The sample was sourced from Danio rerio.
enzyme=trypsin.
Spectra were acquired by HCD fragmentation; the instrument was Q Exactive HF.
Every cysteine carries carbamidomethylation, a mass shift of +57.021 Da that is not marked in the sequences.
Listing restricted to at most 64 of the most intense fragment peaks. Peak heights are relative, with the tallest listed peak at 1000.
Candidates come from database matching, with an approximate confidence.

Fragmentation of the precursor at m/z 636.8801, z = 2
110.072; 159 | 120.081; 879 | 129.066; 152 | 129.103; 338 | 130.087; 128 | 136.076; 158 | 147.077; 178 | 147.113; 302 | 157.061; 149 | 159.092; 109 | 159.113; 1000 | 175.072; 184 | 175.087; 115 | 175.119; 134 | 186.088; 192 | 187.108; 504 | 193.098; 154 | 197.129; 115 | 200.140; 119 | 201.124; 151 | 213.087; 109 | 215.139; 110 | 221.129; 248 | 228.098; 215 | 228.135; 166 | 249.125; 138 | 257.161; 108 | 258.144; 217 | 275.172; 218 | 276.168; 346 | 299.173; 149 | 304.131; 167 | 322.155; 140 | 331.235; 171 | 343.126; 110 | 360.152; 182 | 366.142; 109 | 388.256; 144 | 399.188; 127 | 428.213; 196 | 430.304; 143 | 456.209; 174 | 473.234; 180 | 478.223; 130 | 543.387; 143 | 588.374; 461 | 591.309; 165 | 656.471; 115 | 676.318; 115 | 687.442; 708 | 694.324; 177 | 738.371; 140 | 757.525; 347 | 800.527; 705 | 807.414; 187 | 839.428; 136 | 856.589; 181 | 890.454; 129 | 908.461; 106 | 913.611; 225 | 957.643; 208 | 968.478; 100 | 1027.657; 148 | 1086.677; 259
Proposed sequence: SSANLLVSLIQK 0.99
PTMs: none; Calculated mass: 1271.7449 Da; Intensity explained: 37%; Bonds covered: 9 of 11; Source protein: Uncharacterized protein isoform X1 (zgc:136872, A0AC58HNJ4); Species: Danio rerio; Precursor neutral mass: 1271.746 Da; Residues the ladder does not order: S8-L9
Fragment matches: 129.103 is y1-H2O+, 130.087 is y1-NH3+, 147.077 is a2+, 147.113 is y1+, 157.061 is b2-H2O+, 175.072 is b2+, 228.098 is b3-H2O+, 257.161 is y2-H2O+, 258.144 is y2-NH3+, 275.172 is y2+, 299.173 is internal ANL, 343.126 is b4-NH3+, 360.152 is b4+, 388.256 is y3+, 456.209 is b5-NH3+, 473.234 is b5+, 588.374 is y5+, 687.442 is y6+, 800.527 is y7+, 913.611 is y8+, 1027.657 is y9+